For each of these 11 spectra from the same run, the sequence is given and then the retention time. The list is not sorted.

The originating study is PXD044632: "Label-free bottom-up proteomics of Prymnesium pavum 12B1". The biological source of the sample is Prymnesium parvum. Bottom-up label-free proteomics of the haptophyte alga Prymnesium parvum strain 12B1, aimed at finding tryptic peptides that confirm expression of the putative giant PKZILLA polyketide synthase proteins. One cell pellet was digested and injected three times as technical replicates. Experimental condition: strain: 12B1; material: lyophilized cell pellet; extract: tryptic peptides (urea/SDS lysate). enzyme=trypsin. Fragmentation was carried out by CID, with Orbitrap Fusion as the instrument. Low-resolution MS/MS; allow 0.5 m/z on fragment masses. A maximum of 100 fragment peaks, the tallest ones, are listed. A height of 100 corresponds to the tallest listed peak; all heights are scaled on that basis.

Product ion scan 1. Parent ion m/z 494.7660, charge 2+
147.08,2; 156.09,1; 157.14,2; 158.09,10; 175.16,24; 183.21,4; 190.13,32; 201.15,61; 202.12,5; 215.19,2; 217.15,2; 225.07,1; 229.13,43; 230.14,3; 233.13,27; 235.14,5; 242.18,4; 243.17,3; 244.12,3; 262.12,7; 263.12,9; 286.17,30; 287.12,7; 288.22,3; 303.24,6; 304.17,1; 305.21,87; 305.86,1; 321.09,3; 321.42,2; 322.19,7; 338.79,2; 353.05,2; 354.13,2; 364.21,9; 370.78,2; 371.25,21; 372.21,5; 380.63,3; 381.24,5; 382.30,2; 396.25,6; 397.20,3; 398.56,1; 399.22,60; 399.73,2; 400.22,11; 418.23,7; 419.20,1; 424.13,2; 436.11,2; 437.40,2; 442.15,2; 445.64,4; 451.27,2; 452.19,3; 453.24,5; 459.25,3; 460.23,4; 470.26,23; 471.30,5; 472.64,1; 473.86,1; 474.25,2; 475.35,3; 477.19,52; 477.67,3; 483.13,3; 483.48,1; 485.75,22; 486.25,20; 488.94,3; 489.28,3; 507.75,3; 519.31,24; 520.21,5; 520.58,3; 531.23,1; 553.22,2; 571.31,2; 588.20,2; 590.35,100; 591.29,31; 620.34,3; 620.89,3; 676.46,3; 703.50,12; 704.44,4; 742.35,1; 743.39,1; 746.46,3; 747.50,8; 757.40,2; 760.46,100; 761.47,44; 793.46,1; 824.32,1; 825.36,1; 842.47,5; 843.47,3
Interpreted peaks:
  147.08 y1 +K
  303.24 y3 +GV
  418.23 y4 +D
  519.31 y5 +T
  590.35 y6 +A
  703.50 y7 +L
  760.46 y8 +G
  229.13 b2 +DL
  286.17 b3 +G
  399.22 b4 +L
  470.26 b5 +A
  571.31 b6 +T
  842.47 b9 +DGV
  381.24 b4-H2O
  452.19 b5-H2O
  201.15 a2
  371.25 a4
  485.75 prec-H2O 2+
  419.20 y4 iso1
  471.30 b5 iso1
  520.21 y5 iso1
  591.29 y6 iso1
  704.44 y7 iso1
  761.47 y8 iso1
  843.47 b9 iso1
Proposed peptide: DLGLATDGVK - 99%
RT (min): 58.0

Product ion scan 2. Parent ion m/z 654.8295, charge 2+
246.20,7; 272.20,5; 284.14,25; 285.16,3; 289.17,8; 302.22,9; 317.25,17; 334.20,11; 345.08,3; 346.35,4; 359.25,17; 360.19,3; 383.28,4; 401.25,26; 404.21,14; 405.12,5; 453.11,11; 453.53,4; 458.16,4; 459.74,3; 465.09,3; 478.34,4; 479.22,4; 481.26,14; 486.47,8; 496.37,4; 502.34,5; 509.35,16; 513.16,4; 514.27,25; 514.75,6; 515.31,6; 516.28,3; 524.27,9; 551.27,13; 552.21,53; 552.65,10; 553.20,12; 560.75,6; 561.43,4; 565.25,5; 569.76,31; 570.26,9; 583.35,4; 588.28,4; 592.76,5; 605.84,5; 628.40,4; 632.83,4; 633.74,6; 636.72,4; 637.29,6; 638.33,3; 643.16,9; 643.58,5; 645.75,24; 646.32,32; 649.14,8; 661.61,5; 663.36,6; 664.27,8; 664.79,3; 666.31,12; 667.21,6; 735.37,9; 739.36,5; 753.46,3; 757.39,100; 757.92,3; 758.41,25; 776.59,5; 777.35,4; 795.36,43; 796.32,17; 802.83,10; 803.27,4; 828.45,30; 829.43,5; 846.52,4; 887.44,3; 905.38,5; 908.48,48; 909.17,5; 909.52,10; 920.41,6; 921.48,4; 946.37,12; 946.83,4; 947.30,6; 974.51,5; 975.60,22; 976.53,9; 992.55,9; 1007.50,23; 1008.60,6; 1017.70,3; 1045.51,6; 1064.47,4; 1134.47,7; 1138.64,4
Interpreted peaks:
  246.20 y2 +AR
  757.39 y7
  828.45 y8 +A
  975.60 y9 +F
  1138.64 y10 +Y
  569.76 y10 2+
  334.20 b3 +AVY
  481.26 b4 +F
  552.21 b5 +A
  1134.47 b11
  739.36 y7-H2O
  1045.51 b10-H2O
  524.27 a5
  646.32 prec-H2O 2+
  829.43 y8 iso1
  976.53 y9 iso1
Proposed peptide: AVYFAPLDGEAR - 99%
RT (min): 81.6

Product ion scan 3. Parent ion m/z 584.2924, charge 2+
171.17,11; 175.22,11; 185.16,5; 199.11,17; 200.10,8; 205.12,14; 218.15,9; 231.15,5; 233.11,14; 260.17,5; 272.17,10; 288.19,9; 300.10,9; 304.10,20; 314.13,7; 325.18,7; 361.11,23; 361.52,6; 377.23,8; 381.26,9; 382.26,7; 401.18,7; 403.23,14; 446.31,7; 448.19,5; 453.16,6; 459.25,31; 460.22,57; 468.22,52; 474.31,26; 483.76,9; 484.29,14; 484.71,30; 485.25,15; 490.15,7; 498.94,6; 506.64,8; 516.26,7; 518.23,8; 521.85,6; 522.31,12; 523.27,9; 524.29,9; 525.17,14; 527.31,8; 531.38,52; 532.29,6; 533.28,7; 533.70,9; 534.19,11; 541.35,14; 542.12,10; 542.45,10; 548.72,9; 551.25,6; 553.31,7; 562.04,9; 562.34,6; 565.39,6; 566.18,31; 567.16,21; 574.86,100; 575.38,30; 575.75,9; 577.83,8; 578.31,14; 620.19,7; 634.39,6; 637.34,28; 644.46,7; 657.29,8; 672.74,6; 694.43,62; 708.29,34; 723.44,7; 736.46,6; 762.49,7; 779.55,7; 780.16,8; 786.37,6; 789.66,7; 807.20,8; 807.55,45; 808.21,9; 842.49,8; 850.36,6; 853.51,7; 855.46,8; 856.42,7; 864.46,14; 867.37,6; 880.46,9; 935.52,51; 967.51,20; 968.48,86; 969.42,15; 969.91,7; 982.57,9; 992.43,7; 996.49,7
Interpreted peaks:
  175.22 y1 +R
  304.10 y2 +E
  403.23 y3 +V
  460.22 y4 +G
  531.38 y5 +A
  694.43 y6 +Y
  807.55 y7 +L
  935.52 y8 +Q
  468.22 y8 2+
  233.11 b2 +TM
  361.11 b3 +Q
  474.31 b4 +L
  637.34 b5 +Y
  708.29 b6 +A
  864.46 b8 +GV
  205.12 a2
  446.31 a4
  574.86 prec-H2O 2+
  532.29 y5 iso1
Proposed peptide: TMQLYAGVER - 99%
RT (min): 61.1

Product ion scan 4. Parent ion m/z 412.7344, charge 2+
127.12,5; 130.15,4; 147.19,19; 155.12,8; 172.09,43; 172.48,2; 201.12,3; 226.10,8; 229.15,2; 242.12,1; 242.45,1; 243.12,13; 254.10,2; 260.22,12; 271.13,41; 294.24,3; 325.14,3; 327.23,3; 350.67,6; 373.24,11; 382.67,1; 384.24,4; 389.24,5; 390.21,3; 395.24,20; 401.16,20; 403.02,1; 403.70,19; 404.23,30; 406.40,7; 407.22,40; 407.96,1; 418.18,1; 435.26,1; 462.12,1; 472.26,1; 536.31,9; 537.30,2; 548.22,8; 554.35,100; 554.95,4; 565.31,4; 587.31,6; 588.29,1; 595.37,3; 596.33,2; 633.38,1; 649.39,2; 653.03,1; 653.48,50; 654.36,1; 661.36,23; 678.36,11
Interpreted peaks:
  147.19 y1 +K
  260.22 y2 +L
  407.22 y3 +F
  554.35 y4 +F
  653.48 y5 +V
  327.23 y5 2+
  384.24 y6 2+ +N
  172.09 b2 +GN
  271.13 b3 +V
  418.18 b4 +F
  565.31 b5 +F
  678.36 b6 +L
  130.15 y1-NH3
  389.24 y3-H2O
  536.31 y4-H2O
  155.12 b2-NH3
  254.10 b3-NH3
  401.16 b4-NH3
  548.22 b5-NH3
  661.36 b6-NH3
  243.12 a3
  403.70 prec-H2O 2+
  654.36 y5 iso1
Proposed peptide: GNVFFLK - 99%
RT (min): 79.0

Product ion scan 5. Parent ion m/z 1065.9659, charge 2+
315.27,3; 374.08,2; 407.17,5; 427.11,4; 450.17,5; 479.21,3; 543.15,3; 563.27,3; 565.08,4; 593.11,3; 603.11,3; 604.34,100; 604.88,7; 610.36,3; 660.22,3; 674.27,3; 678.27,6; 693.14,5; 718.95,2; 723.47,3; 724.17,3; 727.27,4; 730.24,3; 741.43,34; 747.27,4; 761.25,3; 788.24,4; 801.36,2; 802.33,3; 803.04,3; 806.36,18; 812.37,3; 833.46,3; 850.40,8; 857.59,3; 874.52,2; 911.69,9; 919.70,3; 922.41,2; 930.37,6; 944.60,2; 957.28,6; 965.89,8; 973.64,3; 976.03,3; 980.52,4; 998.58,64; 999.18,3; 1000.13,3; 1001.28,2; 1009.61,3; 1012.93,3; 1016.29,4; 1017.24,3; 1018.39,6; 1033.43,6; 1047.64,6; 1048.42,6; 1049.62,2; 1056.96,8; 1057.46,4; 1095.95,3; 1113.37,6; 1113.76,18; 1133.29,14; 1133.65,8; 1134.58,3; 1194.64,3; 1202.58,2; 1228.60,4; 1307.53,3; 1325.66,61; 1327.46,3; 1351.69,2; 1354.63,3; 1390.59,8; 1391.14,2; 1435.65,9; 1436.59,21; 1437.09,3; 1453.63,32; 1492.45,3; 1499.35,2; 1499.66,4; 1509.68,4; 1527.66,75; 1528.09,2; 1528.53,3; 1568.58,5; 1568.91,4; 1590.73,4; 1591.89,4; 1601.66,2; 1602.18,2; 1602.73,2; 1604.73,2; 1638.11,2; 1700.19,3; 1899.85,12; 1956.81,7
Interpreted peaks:
  604.34 y5
  741.43 y6 +H
  911.69 y8 +GL
  998.58 y9 +S
  1113.76 y10 +D
  1228.60 y11 +D
  1325.66 y12 +P
  1453.63 y13 +Q
  850.40 y15 2+ +MD
  1009.61 y18 2+ +SAC(cam)
  563.27 b5
  678.27 b6 +D
  806.36 b7 +Q
  1018.39 b9 +PD
  1133.29 b10 +D
  1390.59 b13 +SGL
  1527.66 b14 +H
  1899.85 b17 +PFQ
  1956.81 b18 +G
  723.47 y6-H2O
  980.52 y9-H2O
  1435.65 y13-H2O
  1436.59 y13-NH3
  660.22 b6-H2O
  1202.58 b11-H2O
  1509.68 b14-H2O
  1499.66 a14
  1056.96 prec-H2O 2+
Proposed peptide: ISAC(cam)MDQPDDSGLHPFQGR - 99%
RT (min): 70.3

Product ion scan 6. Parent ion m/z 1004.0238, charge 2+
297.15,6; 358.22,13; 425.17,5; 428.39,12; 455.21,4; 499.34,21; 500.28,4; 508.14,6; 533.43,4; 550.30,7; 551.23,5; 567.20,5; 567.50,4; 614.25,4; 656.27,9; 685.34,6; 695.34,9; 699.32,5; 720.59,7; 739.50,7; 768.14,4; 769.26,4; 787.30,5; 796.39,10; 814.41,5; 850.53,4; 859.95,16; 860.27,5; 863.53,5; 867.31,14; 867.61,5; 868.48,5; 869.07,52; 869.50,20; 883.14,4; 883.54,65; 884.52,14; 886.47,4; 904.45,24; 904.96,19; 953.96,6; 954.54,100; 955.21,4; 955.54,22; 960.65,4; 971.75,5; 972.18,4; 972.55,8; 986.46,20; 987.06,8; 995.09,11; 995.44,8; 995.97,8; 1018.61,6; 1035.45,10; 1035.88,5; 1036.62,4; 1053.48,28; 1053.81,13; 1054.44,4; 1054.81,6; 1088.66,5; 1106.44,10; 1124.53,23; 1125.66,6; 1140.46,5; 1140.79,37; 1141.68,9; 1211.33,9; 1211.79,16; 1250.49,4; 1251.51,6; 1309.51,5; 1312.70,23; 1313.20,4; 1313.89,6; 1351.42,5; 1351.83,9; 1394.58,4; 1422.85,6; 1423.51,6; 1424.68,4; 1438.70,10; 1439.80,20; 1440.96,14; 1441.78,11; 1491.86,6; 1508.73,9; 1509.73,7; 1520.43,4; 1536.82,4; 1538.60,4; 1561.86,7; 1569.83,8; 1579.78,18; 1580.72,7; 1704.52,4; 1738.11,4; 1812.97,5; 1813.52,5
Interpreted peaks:
  428.39 y4
  499.34 y5 +A
  685.34 y7 +SV
  883.54 y9 +PT
  954.54 y10 +A
  1140.79 y12 +SV
  1211.79 y13 +A
  1312.70 y14 +T
  869.07 y18 2+
  904.45 y19 2+ +A
  567.20 b6
  695.34 b7 +Q
  796.39 b8 +T
  867.31 b9 +A
  1124.53 b12 +SVA
  1508.73 b16
  1579.78 b17 +A
  1422.85 y15-H2O
  550.30 b6-NH3
  850.53 b9-NH3
  1106.44 b12-H2O
  1491.86 b16-NH3
  1561.86 b17-H2O
  1035.45 b11-H2O or y11-H2O
  1053.48 b11 or y11
  995.09 prec-H2O 2+
  500.28 y5 iso1
  884.52 y9 iso1
  1125.66 b12 iso1
  1141.68 y12 iso1
  1509.73 b16 iso1
  1580.72 b17 iso1
Proposed peptide: AQAPAQQTASVAPTSVAPSPK - 99%
RT (min): 49.3

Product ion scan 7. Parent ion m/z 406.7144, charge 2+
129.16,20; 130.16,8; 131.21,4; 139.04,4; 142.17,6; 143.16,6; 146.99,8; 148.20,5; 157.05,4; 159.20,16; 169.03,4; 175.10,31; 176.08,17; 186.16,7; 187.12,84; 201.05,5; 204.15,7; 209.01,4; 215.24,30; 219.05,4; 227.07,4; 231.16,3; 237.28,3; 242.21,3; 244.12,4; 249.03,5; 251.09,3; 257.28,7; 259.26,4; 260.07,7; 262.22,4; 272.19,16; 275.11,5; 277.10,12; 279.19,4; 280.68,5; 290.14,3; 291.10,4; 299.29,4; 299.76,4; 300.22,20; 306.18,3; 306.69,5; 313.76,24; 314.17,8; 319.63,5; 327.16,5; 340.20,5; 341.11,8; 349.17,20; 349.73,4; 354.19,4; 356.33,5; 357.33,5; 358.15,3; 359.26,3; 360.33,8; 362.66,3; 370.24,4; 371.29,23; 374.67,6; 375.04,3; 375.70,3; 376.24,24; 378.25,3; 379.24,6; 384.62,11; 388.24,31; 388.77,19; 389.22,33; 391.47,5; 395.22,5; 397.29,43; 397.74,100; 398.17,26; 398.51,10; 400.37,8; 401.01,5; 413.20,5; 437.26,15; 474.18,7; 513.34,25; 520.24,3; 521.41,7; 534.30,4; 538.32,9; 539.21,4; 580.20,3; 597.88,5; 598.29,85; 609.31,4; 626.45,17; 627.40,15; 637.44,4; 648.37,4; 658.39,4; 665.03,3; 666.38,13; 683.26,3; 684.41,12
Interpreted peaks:
  376.24 y3 +TQK
  513.34 y4 +H
  626.45 y5 +L
  313.76 y5 2+
  187.12 b2 +DA
  300.22 b3 +L
  437.26 b4 +H
  538.32 b5 +T
  666.38 b6 +Q
  129.16 y1-H2O
  648.37 b6-H2O
  159.20 a2
  272.19 a3
  397.74 prec-H2O 2+
  539.21 b5 iso1
Proposed peptide: DALHTQK - 99%
RT (min): 2.0

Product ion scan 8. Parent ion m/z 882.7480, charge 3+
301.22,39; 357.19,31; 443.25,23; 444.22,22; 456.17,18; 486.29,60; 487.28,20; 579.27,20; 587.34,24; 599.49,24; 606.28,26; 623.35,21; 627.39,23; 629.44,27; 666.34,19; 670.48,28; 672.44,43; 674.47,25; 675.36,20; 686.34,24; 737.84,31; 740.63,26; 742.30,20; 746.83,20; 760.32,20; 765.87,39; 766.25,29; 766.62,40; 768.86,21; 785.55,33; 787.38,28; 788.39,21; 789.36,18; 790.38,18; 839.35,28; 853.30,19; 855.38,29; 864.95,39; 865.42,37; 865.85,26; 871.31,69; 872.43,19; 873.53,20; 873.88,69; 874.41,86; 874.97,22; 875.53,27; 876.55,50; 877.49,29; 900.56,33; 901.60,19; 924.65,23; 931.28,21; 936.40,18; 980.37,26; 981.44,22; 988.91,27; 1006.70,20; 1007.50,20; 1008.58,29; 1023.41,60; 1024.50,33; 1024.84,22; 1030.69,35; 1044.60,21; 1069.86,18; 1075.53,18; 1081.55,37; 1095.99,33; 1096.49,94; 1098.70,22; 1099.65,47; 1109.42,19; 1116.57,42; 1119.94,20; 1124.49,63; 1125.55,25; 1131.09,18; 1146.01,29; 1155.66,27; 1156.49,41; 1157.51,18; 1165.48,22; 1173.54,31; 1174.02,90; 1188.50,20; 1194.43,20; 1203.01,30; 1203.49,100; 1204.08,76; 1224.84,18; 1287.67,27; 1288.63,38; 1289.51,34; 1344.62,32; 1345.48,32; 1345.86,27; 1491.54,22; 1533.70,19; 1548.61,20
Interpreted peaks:
  486.29 y4
  599.49 y5 +I
  670.48 y6 +A
  785.55 y7 +D
  900.56 y8 +D
  1116.57 y10 +SE
  1288.63 y12 +GD
  746.83 y14 2+ +GF
  924.65 y17 2+ +MSH
  1096.49 y20 2+ +SQQ
  1146.01 y21 2+ +V
  1203.49 y22 2+ +D
  357.19 b3 +LQD
  456.17 b4 +V
  606.28 b11 2+
  765.87 b14 2+ +FGD
  873.88 b16 2+ +SE
  931.28 b17 2+ +D
  1024.84 b19 2+ +DA
  988.91 b18 2+ or y18 2+
  487.28 y4 iso1
  901.60 y8 iso1
  1289.51 y12 iso1
Proposed peptide: LQDVSQQMSHGFGDSEDDAIVVLR - 99%
RT (min): 94.2

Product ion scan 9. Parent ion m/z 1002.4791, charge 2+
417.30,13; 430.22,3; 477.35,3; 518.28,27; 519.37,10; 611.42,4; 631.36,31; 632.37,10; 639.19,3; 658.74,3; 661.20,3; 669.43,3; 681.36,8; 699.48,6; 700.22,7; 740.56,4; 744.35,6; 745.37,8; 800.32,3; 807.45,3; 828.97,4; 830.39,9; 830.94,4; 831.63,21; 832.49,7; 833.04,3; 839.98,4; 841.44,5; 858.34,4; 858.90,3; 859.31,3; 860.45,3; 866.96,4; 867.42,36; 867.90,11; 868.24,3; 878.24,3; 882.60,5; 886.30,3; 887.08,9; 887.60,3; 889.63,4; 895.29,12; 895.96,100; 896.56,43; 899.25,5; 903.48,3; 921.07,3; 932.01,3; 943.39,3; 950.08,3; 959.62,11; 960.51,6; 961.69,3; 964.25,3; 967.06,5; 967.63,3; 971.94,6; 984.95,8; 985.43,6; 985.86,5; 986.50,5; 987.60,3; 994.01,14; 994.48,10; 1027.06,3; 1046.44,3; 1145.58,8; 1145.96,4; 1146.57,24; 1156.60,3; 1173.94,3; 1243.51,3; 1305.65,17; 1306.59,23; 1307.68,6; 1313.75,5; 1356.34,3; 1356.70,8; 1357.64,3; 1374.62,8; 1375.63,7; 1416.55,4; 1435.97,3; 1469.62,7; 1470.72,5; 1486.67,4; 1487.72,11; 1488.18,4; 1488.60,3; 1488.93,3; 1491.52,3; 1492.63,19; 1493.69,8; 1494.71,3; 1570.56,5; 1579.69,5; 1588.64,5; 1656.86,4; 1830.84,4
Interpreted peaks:
  417.30 y4
  518.28 y5 +T
  631.36 y6 +L
  831.63 y8 +SL
  959.62 y9 +Q
  1145.58 y11 +GE
  1305.65 y12 +C(cam)
  866.96 y16 2+
  895.29 y17 2+ +G
  699.48 b7
  1486.67 b14
  681.36 b7-H2O
  841.44 b8-H2O
  1243.51 b12-NH3
  1356.70 b13-NH3
  1469.62 b14-NH3
  519.37 y5 iso1
  632.37 y6 iso1
  832.49 y8 iso1
  960.51 y9 iso1
  1357.64 b13-NH3 iso1
  1470.72 b14-NH3 iso1
Proposed peptide: TLGPGSWC(cam)GEQSLLTGNAR - 99%
RT (min): 91.5

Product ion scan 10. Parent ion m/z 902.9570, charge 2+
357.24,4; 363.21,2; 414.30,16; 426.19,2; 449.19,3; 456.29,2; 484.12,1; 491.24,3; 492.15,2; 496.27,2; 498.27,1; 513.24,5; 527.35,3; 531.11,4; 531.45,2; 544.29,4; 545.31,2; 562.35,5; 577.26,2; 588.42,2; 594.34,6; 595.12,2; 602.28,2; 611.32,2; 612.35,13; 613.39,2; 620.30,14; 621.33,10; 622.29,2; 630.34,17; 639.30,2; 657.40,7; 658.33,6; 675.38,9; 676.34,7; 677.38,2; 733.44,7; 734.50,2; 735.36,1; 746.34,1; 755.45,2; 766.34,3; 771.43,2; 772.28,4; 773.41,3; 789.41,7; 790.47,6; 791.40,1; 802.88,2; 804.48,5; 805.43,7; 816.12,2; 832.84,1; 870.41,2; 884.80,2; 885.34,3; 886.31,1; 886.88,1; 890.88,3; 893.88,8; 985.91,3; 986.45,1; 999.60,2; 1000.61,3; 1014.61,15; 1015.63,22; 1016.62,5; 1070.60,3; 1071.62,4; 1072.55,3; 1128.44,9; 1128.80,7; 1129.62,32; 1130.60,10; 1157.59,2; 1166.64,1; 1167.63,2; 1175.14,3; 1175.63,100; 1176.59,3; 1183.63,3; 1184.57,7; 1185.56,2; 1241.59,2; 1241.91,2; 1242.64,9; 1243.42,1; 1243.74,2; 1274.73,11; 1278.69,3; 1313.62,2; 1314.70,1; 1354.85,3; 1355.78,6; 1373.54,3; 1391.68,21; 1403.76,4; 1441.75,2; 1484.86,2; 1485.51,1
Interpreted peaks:
  414.30 y4
  527.35 y5 +L
  805.43 y7 +FM
  1175.63 y11
  1274.73 y12 +V
  1403.76 y13 +E
  816.12 y15 2+ +VQ
  630.34 b6
  885.34 b9 +PTG
  1000.61 b10 +D
  1278.69 b12 +FM
  1391.68 b13 +L
  513.24 b5-H2O
  612.35 b6-H2O
  1129.62 b11-H2O
  602.28 a6
  886.31 b9 iso1
  1130.60 b11-H2O iso1
  1176.59 y11 iso1
Proposed peptide: SSVQEVPTGDFMLPLGK - 99%
RT (min): 101.5

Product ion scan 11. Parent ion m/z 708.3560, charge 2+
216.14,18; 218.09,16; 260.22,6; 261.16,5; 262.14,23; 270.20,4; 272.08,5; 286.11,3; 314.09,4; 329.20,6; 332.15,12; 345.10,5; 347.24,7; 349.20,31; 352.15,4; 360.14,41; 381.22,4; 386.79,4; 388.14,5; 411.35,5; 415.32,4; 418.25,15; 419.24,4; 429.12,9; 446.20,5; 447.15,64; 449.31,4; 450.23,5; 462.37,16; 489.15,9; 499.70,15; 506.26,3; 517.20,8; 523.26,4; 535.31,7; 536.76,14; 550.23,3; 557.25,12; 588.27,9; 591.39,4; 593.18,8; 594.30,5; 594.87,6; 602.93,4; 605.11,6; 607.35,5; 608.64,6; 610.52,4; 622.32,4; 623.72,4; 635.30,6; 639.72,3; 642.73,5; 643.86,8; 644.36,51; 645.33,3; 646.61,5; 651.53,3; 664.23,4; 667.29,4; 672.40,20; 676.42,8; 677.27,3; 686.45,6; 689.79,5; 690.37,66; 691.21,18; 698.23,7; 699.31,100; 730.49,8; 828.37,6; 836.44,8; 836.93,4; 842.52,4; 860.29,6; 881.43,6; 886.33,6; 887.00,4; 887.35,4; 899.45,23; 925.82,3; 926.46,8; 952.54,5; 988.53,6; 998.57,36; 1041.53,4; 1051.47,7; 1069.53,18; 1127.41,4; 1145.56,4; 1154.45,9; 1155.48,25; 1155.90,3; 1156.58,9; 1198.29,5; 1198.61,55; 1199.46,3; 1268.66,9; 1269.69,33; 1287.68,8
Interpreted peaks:
  218.09 y2 +AK
  347.24 y3 +E
  418.25 y4 +A
  517.20 y5 +V
  588.27 y6 +A
  730.49 y8 +AA
  988.53 y10 +EE
  643.86 y13 2+ +AAR
  272.08 b3 +EAA
  557.25 b5 +RE
  686.45 b6 +E
  828.37 b8 +AA
  899.45 b9 +A
  998.57 b10 +V
  1069.53 b11 +A
  1198.61 b12 +E
  1269.69 b13 +A
  329.20 y3-H2O
  842.52 y9-NH3
  1268.66 y13-H2O
  411.35 b4-NH3
  881.43 b9-H2O
  1051.47 b11-H2O
  1041.53 a11
  699.31 prec-H2O 2+
  419.24 y4 iso1
  1199.46 b12 iso1
Proposed peptide: EAAREEAAAVAEAK - 99%
RT (min): 32.8